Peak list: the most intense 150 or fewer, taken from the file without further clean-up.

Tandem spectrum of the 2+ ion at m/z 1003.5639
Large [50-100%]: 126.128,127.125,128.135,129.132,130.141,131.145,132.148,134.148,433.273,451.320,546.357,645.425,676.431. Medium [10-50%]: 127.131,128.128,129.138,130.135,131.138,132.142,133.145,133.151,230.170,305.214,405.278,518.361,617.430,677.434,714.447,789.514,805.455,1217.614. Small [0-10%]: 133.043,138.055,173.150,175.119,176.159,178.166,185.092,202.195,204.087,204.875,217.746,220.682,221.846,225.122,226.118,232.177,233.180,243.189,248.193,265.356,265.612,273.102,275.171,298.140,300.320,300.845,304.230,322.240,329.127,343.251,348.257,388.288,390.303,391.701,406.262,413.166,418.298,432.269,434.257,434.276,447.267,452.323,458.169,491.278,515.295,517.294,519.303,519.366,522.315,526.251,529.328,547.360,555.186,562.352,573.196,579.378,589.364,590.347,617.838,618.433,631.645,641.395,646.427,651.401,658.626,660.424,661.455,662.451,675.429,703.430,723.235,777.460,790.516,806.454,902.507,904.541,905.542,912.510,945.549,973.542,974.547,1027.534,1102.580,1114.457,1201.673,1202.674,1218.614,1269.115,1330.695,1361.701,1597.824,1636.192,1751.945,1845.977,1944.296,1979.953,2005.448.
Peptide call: [TMTpro]-QLVC[Carbamidomethyl]PAEDLPQK[TMTpro] (prob. 0.99)
Modified residues: a TMTpro tag on the N-terminus, carbamidomethylation on C4 and a TMTpro tag on K12
Elemental formula: C76[13C]14H150N18[15N]4O26S
Theoretical neutral mass: 2005.1163 Da
Error: -1.5 ppm
Source protein: Sodium- and chloride-dependent GABA transporter 2 (Slc6a13, P31646)
Taxon: Rattus norvegicus
Observed mass: 2005.113 Da
Residues whose order the peaks leave open: none
Explained peaks: {"451.32": "y1", "579.38": "y2", "676.43": "y3", "789.51": "y4", "904.54": "y5", "517.29": "y6(2+)", "1201.67": "y8", "1361.70": "y9", "433.27": "b1", "546.36": "b2", "645.43": "b3", "805.46": "b4", "902.51": "b5", "973.54": "b6", "1102.58": "b7", "1217.61": "b8", "1330.70": "b9", "562.35": "y2-NH3", "529.33": "b2-NH3", "405.28": "a1", "518.36": "a2", "617.43": "a3", "777.46": "a4", "945.55": "a6", "226.12": "internal PQ", "298.14": "internal PAE", "329.13": "internal C[Carbamidomethyl]PA", "413.17": "internal PAED", "458.17": "internal C[Carbamidomethyl]PAE", "526.25": "internal PAEDL", "133.04": "imm C(cam)", "305.21": "whole tag", "126.13": "reporter ion", "127.13": "reporter ion", "127.13": "reporter ion", "128.13": "reporter ion", "128.14": "reporter ion", "129.13": "reporter ion", "129.14": "reporter ion", "130.14": "reporter ion", "130.14": "reporter ion", "131.14": "reporter ion", "131.15": "reporter ion", "132.14": "reporter ion", "132.15": "reporter ion", "133.15": "reporter ion", "133.15": "reporter ion", "134.15": "reporter ion", "434.28": "b1 13C", "452.32": "y1 13C", "519.37": "a2 13C", "547.36": "b2 13C", "618.43": "a3 13C", "646.43": "b3 13C", "677.43": "y3 13C", "790.52": "y4 13C", "806.45": "b4 13C", "905.54": "y5 13C", "974.55": "b6 13C", "1202.67": "y8 13C", "1218.61": "b8 13C"}

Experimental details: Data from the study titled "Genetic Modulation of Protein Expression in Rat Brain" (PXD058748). Sample from Rattus norvegicus. The peptides result from digestion with trypsin. The instrument was Orbitrap Fusion, and the fragmentation method was HCD.